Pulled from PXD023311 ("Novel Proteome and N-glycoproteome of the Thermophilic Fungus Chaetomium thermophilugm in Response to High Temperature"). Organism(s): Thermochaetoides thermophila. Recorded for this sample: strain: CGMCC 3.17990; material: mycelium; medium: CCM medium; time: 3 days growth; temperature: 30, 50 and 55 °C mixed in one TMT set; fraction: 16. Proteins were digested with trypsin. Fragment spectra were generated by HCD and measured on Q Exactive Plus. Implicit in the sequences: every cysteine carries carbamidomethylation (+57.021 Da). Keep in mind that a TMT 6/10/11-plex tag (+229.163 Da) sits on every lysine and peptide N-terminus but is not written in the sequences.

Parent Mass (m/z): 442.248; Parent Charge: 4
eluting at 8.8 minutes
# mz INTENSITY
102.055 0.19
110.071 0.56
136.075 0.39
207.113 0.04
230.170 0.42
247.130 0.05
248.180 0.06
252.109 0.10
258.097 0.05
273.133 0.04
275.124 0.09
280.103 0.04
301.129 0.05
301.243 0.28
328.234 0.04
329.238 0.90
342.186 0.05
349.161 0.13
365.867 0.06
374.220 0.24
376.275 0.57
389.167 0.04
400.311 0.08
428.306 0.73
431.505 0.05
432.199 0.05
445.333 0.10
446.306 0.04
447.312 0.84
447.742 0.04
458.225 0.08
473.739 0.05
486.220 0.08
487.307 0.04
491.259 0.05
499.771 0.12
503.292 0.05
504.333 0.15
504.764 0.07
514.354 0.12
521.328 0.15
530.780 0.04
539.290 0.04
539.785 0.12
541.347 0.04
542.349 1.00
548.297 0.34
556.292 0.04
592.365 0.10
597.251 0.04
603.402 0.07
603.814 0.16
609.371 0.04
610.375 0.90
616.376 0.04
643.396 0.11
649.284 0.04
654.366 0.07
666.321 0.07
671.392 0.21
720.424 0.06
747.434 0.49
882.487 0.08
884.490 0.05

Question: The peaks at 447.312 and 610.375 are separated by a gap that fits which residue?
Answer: The spacing of 163.063 matches tyrosine (Y), whose residue mass is 163.063.

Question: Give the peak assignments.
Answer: 102.055 is Imm-E, 110.071 is Imm-H, 136.075 is Imm-Y, 230.170 is tag ion, 247.130 is int HH-CO, 252.109 is int NH, 273.133 is int HY-CO, 275.124 is int HH, 301.129 is int HY, 301.243 is a1, 329.238 is b1, 349.161 is int PNH, 365.867 is y7(3+), 374.220 is y4(2+), 376.275 is y1, 389.167 is int NHH, 400.311 is a2, 428.306 is b2, 447.312 is y2, 486.220 is int PNHH, 491.259 is y6-NH3(2+), 499.771 is y6(2+), 514.354 is a3, 539.785 is y7-NH3(2+), 542.349 is b3, 548.297 is y7(2+), 592.365 is y3-H2O, 603.814 is y8-H2O(2+), 610.375 is y3, 643.396 is a4, 649.284 is int PNHHY, 654.366 is b4-NH3, 671.392 is b4, 747.434 is y4, 882.487 is b6, 884.490 is y5

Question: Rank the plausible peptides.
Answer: VVNEPNHHYAK
Posterior probability: 99%
Also possible: none

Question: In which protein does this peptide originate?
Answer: L-glutamate gamma-semialdehyde dehydrogenase (CTHT_0060010, G0SEX2, Chaetomium thermophilum), residues 13 to 23.

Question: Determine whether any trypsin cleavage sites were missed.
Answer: Count: 0.

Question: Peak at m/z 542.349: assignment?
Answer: At m/z 542.349: b3, corresponding to the first 3 residues (VVN), charge 1+.

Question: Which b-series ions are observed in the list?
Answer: b1, b2, b3, b4 and b6.